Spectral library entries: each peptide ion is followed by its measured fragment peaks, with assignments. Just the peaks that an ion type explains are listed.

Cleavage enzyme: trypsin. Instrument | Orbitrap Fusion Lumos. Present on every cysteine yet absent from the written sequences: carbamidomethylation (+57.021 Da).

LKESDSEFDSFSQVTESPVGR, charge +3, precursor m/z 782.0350
745.383   999 = y(7)+
844.449   521 = y(8)+
515.291   460 = y(5)+
120.081   416 = immonium F
644.336   302 = y(6)+
428.261   277 = y(4)+
1059.537   168 = y(10)+
972.503   137 = y(9)+
216.097   126 = int. SQ
1138.487   120 = b(10)+
1051.449   73 = b(9)+
232.140   67 = y(2)+
955.482   63 = y(9)-NH3+
101.071   62 = immonium Q
235.108   53 = int. SF
1042.513   53 = y(10)-NH3+
789.362   50 = b(7)+
175.119   49 = y(1)+
573.288   46 = b(5)+
626.331   42 = y(6)-H2O+
1285.568   37 = b(11)+
1267.547   36 = b(11)-H2O+
228.133   34 = int. QV
207.111   32 = int. SF-CO
158.091   30 = y(1)-NH3+
102.054   21 = immonium E
Est. probability: 0.98

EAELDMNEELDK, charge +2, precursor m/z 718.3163
993.417   999 = y(8)+
878.394   542 = y(7)+
1106.500   443 = y(9)+
747.351   391 = y(6)+
173.092   387 = a(2)+
183.076   372 = b(2)-H2O+
201.087   310 = b(2)+
312.118   306 = b(3)-H2O+
262.139   264 = y(2)+
102.055   257 = a(1)+
375.223   213 = y(3)+
330.129   212 = b(3)+
504.266   193 = y(4)+
633.309   185 = y(5)+
1235.543   174 = y(10)+
147.112   132 = y(1)+
340.150   124 = int. ELD-H2O
129.102   113 = y(1)-H2O+
373.133   105 = int. NEE
215.138   97 = int. EL-CO
244.092   86 = int. NE
243.133   83 = int. EL
540.225   83 = b(5)-H2O+
358.160   70 = int. ELD
490.159   67 = int. DMNE
486.250   67 = y(4)-H2O+
425.200   59 = b(4)-H2O+
730.323   56 = y(6)-NH3+
615.296   56 = y(5)-H2O+
229.118   52 = int. LD
130.086   49 = y(1)-NH3+
504.177   49 = int. MNEE
225.123   48 = int. EL-H2O
375.132   47 = int. MNE
976.400   46 = y(8)-NH3+
361.117   45 = int. DMN
975.408   38 = y(8)-H2O+
104.052   32 = immonium M
1217.539   31 = y(10)-H2O+
246.090   29 = int. MN
1218.525   29 = y(10)-NH3+
244.130   26 = y(2)-H2O+
Est. probability: 0.99

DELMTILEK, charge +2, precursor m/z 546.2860
245.076   999 = b(2)+
217.082   866 = a(2)+
734.409   863 = y(6)+
847.494   625 = y(7)+
603.370   529 = y(5)+
389.239   382 = y(3)+
147.113   207 = y(1)+
276.155   185 = y(2)+
328.169   185 = int. LMT-H2O
502.324   155 = y(4)+
358.160   149 = b(3)+
346.178   145 = int. LMT
459.261   106 = int. LMTI
258.144   103 = y(2)-H2O+
129.102   91 = y(1)-H2O+
217.136   84 = int. LM-CO
130.086   77 = y(1)-NH3+
104.052   71 = immonium M
215.139   71 = int. TI
102.054   64 = immonium E
328.223   60 = int. TIL
716.396   54 = y(6)-H2O+
243.133   48 = int. EL
233.095   37 = int. MT
245.133   37 = int. LM
197.128   34 = int. TI-H2O
187.143   31 = int. TI-CO
330.164   29 = a(3)+
415.244   27 = y(7)-H2O++
585.366   24 = y(5)-H2O+
Est. probability: 0.99